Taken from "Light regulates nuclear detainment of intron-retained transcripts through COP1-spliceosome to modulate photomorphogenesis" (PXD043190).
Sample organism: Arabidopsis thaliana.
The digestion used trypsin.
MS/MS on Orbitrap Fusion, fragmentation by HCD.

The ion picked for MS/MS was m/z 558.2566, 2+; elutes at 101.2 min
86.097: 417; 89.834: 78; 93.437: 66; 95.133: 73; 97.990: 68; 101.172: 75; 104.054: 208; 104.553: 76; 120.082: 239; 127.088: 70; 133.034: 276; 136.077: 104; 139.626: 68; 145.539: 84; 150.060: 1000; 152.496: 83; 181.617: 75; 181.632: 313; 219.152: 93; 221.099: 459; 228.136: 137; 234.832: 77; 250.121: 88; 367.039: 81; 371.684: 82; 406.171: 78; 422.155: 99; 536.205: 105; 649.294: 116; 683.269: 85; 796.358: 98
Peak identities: 86.097 = L/I immonium, 104.054 = M immonium, 120.082 = F immonium, 136.077 = Y immonium, 150.060 = y1, 221.099 = y2, 228.136 = b2, 536.205 = internal NYEE, 649.294 = b5, 796.358 = b6
Possible peptides:
1) INYEEFVAM	99%
Modifications: none; Theoretical neutral mass: 1114.5005 Da; Precursor mass error: -1.7 ppm; Neutral mass: 1114.499 Da; Residues whose order the peaks leave open: I1-N2, Y3-E5